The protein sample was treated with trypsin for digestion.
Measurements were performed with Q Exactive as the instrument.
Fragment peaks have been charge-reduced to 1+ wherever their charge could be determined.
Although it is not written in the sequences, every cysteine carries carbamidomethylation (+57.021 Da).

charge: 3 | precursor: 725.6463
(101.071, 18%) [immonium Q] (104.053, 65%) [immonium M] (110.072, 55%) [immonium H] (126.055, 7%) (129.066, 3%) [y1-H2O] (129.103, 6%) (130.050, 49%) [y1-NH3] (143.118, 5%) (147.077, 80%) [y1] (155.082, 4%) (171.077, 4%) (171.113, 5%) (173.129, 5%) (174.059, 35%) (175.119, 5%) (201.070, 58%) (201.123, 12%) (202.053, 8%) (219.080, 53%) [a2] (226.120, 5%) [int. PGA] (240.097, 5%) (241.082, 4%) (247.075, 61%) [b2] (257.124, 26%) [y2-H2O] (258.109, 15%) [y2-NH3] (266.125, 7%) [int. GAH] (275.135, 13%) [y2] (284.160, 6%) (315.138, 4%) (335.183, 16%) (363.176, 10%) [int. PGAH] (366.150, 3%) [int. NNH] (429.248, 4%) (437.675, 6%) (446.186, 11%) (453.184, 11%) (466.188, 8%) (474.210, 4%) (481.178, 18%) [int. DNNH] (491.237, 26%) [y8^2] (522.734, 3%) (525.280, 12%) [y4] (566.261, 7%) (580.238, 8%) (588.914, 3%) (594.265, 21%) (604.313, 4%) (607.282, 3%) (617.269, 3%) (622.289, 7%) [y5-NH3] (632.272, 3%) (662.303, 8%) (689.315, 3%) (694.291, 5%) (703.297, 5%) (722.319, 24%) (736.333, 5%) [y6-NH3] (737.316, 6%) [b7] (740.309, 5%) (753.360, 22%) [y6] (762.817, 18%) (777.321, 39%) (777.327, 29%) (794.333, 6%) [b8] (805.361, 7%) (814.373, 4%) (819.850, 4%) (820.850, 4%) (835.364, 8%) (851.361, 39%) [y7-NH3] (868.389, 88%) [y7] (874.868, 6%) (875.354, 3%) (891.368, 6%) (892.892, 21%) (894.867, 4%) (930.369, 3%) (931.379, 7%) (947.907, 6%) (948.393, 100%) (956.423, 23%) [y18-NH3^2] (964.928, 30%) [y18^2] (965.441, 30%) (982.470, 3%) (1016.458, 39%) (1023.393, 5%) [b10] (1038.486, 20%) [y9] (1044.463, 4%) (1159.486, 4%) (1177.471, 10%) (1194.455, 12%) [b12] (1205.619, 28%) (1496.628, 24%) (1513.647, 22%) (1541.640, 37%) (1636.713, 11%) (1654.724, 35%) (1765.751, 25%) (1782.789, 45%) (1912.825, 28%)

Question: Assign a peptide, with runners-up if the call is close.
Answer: MDPGAHQGNDNGLDNNHLQQ (confident)

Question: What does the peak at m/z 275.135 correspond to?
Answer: Ion y2 is the peak at m/z 275.135: the last 2 residues (QQ), charge 1+.

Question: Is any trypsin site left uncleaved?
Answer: No missed sites.

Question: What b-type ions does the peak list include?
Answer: b2, b7, b8, b10 and b12.